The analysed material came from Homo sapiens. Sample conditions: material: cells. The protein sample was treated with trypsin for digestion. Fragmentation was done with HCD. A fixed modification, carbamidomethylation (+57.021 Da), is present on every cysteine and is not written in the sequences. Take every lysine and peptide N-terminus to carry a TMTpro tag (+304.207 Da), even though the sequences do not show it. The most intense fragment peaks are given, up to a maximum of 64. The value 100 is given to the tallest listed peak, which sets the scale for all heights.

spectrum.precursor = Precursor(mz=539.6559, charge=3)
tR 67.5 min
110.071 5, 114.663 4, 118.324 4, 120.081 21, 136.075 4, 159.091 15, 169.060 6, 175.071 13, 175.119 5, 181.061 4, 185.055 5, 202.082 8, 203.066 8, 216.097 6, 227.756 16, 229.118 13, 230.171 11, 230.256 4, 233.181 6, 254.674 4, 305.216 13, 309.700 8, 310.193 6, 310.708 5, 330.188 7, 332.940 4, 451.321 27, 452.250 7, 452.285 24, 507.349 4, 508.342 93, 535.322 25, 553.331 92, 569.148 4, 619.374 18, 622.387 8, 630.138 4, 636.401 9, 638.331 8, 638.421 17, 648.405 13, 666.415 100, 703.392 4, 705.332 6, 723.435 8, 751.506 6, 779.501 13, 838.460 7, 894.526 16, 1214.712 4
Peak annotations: 120.081 -> imm(F), 175.071 -> internal DS-CO, 185.055 -> internal DS-H2O, 203.066 -> internal DS, 216.097 -> internal SQ, 229.118 -> internal LD, 254.674 -> y2^2, 305.216 -> intact tag, 310.193 -> y3-NH3^2, 451.321 -> y1, 452.285 -> b1, 508.342 -> y2, 535.322 -> b2-H2O, 553.331 -> b2, 619.374 -> y3-NH3, 636.401 -> y3, 638.421 -> a3, 648.405 -> b3-H2O, 666.415 -> b3, 723.435 -> y4, 751.506 -> a4, 779.501 -> b4, 838.460 -> y5, 894.526 -> b5
Peptide: FTILDSQGK
ID confidence: 99%
Alternative assignments: n/a
Theoretical neutral mass: 1615.9431 Da | Explained intensity: 77% | Protein: UDP-glucose:glycoprotein glucosyltransferase 1 (UGGT1, Q9NYU2)